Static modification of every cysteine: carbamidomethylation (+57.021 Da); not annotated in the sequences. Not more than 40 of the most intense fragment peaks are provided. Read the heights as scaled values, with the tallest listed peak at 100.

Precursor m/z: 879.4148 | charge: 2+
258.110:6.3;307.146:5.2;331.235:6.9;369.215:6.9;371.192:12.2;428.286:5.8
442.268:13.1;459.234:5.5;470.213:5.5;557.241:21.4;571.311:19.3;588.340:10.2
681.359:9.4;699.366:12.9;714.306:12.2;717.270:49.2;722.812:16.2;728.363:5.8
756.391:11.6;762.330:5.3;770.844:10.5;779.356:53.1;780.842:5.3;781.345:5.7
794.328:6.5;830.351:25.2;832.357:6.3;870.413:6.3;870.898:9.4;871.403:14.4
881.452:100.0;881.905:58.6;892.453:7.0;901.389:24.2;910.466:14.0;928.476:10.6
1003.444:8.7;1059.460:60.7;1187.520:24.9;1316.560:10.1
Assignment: TVLQEQGTALCSYCK (99%)
Theoretical neutral mass: 1756.8124 Da | Share of listed intensity explained: 65% | Backbone bonds with an ion: 12 of 14 | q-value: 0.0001 | Neutral mass: 1756.815 Da | Residues the ladder does not order: T1-V2, C14-K15
What each peak is: y9 1059.460 | y13(2+) 779.356 | y5 717.270 | y6 830.351 | y10 1187.520 | y7 901.389 | y4 557.241 | b5 571.311 | y12(2+) 722.812 | precursor-NH3(2+) iso1 871.403 | b9-H2O 910.466 | b4 442.268 | b6 699.366 | internal-LQE 371.192 | y12-NH3(2+) 714.306 | b7 756.391 | b9 928.476 | y13-NH3(2+) 770.844 | y11 1316.560 | precursor-NH3(2+) 870.898 | b6-H2O 681.359 | internal-QE 258.110 | precursor-H2O(2+) 870.413 | y3 470.213 | y2 307.146

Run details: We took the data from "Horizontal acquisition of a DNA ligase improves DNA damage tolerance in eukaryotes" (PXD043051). The biological source of the sample is Adineta vaga. Sample details: material: whole animal soluble protein extract. Enzyme: trypsin. Analysis was carried out on timsTOF Pro.